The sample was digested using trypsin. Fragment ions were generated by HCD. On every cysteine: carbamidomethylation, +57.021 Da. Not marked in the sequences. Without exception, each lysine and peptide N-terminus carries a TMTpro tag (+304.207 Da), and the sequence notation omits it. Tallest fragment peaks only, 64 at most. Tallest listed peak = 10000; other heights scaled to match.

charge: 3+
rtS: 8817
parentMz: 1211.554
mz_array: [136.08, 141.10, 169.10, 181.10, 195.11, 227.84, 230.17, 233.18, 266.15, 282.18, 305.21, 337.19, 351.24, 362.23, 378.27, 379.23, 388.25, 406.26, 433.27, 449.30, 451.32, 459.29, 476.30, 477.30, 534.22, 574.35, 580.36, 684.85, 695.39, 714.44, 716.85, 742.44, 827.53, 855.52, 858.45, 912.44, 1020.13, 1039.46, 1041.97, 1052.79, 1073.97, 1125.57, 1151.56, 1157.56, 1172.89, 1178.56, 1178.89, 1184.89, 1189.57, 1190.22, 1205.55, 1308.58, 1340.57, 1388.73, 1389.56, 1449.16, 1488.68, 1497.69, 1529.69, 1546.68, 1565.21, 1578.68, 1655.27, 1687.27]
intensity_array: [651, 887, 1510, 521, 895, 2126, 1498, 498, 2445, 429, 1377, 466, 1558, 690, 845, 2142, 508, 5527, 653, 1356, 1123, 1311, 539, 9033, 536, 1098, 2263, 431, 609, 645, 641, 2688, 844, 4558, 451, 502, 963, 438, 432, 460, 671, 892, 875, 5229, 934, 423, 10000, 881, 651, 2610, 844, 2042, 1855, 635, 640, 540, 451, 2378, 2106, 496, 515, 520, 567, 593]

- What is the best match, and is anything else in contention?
  TAPPALPTGYDS(ph)EEEEESRPM(ox)SYDEK (85%); alternatively TAPPALPTGYDSEEEEES(ph)RPM(ox)SYDEK (10%)
The site of the modification is ambiguous.

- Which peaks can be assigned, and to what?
  - 136.08: immonium Y
- 141.10: internal AP-CO
- 169.10: internal AP
- 195.11: internal PP
- 266.15: internal APP
- 282.18: internal PAL
- 305.21: cleaved tag
- 337.19: internal APPA
- 378.27: a1
- 379.23: internal PPAL
- 406.26: b1
- 449.30: a2
- 451.32: y1
- 459.29: b2-H2O
- 477.30: b2
- 534.22: internal PTGYD
- 574.35: b3
- 580.36: y2
- 684.85: y9-CH4SO 2+
- 695.39: y3
- 714.44: a5
- 716.85: y9 2+
- 742.44: b5
- 827.53: a6
- 855.52: b6
- 858.45: y4
- 1039.46: y14 2+
- 1052.79: y24 3+
- 1073.97: y15-H3PO4 2+
- 1125.57: y7-CH4SO
- 1178.89: prec-H3PO4 3+
- 1189.57: y7
- 1190.22: prec-CH4SO 3+
- 1205.55: prec-H2O 3+
- 1340.57: y20-H3PO4 2+
- 1388.73: b11
- 1389.56: y20 2+
- 1529.69: y24-H3PO4 2+
- 1546.68: y24-CH4SO 2+
- 1565.21: y25-H3PO4 2+
- 1578.68: y24 2+